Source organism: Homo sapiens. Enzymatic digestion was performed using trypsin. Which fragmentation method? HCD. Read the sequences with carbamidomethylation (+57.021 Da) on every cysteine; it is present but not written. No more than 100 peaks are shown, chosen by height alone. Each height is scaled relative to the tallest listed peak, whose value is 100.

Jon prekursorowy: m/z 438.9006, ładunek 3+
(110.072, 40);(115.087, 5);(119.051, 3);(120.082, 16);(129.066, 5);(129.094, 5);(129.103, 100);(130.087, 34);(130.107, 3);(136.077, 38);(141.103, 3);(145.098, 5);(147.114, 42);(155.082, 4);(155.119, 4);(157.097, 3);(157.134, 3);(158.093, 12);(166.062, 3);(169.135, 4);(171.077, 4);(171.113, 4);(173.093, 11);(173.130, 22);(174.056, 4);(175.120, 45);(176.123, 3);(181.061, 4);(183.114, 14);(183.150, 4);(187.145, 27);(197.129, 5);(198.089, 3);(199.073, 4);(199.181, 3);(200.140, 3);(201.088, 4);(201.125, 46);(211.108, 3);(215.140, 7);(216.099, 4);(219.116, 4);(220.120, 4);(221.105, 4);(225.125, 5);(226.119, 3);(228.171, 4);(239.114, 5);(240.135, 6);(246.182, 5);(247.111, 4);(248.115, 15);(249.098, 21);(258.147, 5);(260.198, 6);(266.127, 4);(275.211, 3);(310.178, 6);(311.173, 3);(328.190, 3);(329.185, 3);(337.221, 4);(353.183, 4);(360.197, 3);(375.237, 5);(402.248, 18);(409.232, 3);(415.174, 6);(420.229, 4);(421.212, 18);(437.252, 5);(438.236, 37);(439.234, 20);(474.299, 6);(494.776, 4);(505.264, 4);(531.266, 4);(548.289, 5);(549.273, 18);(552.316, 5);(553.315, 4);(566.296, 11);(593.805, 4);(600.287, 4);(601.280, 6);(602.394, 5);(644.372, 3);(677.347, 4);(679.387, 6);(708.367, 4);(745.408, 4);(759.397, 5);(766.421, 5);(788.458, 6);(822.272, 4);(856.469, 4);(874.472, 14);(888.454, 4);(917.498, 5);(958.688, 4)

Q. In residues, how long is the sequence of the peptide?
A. Peptide length = 11 residues.

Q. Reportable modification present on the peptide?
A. None to report.

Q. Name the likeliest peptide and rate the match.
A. QHPSVSLQQYK - 99%

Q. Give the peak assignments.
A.
129.103 y1-H2O
147.114 y1
110.072 immonium H
136.077 immonium Y
130.087 y1-NH3
249.098 b2-NH3
549.273 b5
421.212 y3-NH3
248.115 b2-H2O
566.296 y4
310.178 y2
679.387 y5
548.289 y4-H2O
766.421 y6
531.266 b5-H2O
420.229 y3-H2O
266.127 b2
593.805 y10^2
130.107 y1-H2O isotope
311.173 SLQ-H2O internal
329.185 SLQ internal
211.108 y3-NH3^2

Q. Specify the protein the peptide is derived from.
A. tRNA (32-2'-O)-methyltransferase regulator THADA (THADA, Q6YHU6), residues 719 to 729.